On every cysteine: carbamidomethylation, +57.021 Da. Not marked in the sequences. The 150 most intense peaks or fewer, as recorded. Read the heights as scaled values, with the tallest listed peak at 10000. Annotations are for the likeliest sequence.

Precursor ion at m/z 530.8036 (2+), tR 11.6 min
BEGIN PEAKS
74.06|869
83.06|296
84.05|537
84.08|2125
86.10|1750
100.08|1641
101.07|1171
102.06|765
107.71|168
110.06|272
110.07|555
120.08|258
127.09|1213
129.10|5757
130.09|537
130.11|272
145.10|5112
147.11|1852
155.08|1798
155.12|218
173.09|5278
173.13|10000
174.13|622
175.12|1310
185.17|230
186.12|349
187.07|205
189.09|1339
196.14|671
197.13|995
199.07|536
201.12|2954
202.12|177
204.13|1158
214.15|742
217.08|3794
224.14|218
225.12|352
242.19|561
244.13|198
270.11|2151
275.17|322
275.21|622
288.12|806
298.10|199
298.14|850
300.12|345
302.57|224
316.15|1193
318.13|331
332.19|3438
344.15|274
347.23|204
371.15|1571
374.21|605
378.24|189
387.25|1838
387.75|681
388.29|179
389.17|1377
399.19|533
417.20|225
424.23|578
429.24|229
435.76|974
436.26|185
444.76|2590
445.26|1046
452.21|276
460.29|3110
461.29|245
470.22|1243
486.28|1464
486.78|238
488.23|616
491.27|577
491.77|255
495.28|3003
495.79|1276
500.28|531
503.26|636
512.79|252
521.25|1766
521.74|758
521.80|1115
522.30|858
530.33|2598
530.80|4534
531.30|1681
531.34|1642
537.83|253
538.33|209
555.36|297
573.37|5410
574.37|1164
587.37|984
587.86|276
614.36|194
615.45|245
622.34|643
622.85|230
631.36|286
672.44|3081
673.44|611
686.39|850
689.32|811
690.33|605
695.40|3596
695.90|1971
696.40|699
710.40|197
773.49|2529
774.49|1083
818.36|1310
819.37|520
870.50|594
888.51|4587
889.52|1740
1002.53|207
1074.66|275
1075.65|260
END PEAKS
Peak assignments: 147.11: y1, 204.13: y2, 275.17: y3, 332.19: y4, 460.29: y5, 573.37: y6, 672.44: y7, 773.49: y8, 387.25: y8 2+, 888.51: y9, 444.76: y9 2+, 495.28: y10 2+, 173.09: b2, 288.12: b3, 389.17: b4, 488.23: b5, 429.24: b9 2+, 129.10: y1-H2O, 130.09: y1-NH3, 186.12: y2-H2O, 378.24: y8-H2O 2+, 870.50: y9-H2O, 435.76: y9-H2O 2+, 486.28: y10-H2O 2+, 155.08: b2-H2O, 270.11: b3-H2O, 371.15: b4-H2O, 470.22: b5-H2O, 145.10: a2, 521.80: prec-H2O 2+, 530.80: prec 2+, 173.13: TV-CO internal, 189.09: TD-CO internal, 199.07: TD-H2O internal, 201.12: TV internal, 217.08: TD internal, 242.19: IK internal, 298.14: DTV-H2O internal, 300.12: TDT-H2O internal, 316.15: DTV internal, 318.13: TDT internal, 74.06: immonium T, 84.08: immonium K-NH3, 86.10: immonium L/I, 130.11: y1-H2O M+1, 174.13: TV-CO internal M+1, 202.12: TV internal M+1, 387.75: y8 2+ M+1, 436.26: y9-H2O 2+ M+1, 445.26: y9 2+ M+1, 461.29: y5 M+1, 486.78: y10-H2O 2+ M+1, 495.79: y10 2+ M+1, 522.30: prec-H2O 2+ M+1, 531.30: prec 2+ M+1, 574.37: y6 M+1, 673.44: y7 M+1, 774.49: y8 M+1, 889.52: y9 M+1
Ranking:
- ATDTVIKGAGK (near certain)
Formula: C45H81N13O16 | Matched intensity: 73% | Backbone bonds with an ion: 10 of 10 | Measured neutral mass: 1059.593 Da

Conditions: The protease used was trypsin. Instrument of acquisition: Q Exactive HF.